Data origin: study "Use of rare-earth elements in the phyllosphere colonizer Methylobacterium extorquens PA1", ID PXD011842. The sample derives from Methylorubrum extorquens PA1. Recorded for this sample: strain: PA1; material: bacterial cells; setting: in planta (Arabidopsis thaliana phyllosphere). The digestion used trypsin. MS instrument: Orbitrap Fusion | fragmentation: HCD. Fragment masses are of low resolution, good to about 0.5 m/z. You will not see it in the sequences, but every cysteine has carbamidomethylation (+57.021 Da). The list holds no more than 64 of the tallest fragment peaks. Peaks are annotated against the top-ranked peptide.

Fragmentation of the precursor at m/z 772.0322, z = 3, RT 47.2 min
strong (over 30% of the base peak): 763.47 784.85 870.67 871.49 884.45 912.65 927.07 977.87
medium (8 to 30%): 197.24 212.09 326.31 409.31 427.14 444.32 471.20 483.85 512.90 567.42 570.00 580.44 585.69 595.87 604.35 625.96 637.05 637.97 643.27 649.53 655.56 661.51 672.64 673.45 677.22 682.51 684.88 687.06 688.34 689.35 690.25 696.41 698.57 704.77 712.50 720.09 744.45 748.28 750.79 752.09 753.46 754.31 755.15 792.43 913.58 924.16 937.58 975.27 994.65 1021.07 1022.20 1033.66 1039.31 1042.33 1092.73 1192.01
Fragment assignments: 688.34 = y7 | 409.31 = y8^2 | 784.85 = y14^2 | 870.67 = y16^2 | 927.07 = y17^2 | 977.87 = y18^2
Hits: {"MTQTLTAMYDNRAEAEAAQAK": "90%"}
Modified residues: none; Explained intensity: 21%; Cleavages seen: 6 of 20; Precursor neutral mass: 2313.075 Da; Stretches of unproven order: M1-Q3, T6-A7, M8-A13, A15-K21